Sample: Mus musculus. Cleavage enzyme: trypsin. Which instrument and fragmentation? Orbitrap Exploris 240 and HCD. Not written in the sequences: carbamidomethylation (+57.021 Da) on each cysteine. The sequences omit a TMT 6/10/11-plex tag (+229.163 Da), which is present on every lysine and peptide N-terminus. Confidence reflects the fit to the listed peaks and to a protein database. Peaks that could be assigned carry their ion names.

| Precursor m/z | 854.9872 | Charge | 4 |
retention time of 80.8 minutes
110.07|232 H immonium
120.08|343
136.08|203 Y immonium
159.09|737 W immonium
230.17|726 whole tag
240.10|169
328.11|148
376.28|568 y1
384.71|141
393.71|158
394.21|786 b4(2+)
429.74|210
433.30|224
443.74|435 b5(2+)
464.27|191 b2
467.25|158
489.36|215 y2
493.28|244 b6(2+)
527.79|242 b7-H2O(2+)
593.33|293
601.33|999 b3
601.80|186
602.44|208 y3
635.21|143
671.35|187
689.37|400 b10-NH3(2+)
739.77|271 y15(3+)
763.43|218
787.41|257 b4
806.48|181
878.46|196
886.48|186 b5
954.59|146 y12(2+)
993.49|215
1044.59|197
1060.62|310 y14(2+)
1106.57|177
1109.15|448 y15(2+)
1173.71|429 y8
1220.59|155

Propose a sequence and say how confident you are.
YAHWVVSQPPDTYLKPLMTELLK
Match confidence: very strong
Alternatives: n/a

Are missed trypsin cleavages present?
Count: 0.